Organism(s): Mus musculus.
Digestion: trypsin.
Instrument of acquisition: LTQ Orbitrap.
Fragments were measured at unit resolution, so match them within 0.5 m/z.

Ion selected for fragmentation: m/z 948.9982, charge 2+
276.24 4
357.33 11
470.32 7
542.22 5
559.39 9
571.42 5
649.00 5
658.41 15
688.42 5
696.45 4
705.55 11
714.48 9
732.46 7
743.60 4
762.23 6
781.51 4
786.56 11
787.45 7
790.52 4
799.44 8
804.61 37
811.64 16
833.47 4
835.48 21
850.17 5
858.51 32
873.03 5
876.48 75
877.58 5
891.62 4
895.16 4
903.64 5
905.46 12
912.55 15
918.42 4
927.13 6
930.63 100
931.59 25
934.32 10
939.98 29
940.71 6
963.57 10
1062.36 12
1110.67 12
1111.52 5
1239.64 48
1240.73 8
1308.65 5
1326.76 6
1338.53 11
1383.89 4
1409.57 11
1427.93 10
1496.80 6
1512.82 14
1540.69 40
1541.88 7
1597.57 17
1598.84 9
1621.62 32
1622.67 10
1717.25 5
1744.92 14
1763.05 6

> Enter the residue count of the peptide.
16 residues in total.

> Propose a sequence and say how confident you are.
IR(+6.02)PGEFEQFESTIGFK(+6.02) (confident)

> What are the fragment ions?
b2+ 276.24 | y3+ 357.33 | y4+ 470.32 | b5-NH3+ 542.22 | b5+ 559.39 | y5+ 571.42 | y6+ 658.41 | b6-H2O+ 688.42 | b12++ 714.48 | b14++ 799.44 | y14++ 811.64 | b7+ 835.48 | b15++ 873.03 | y8+ 934.32 | p-H2O++ 939.98 | b8+ 963.57 | y9+ 1062.36 | b9+ 1110.67 | b9+ isotope 1111.52 | b10+ 1239.64 | b10+ isotope 1240.73 | b11-H2O+ 1308.65 | b11+ 1326.76 | y11+ 1338.53 | b12-H2O+ 1409.57 | a13+ 1512.82 | b13+ 1540.69 | b13+ isotope 1541.88 | b14+ 1597.57 | y14+ 1621.62 | y14+ isotope 1622.67 | b15+ 1744.92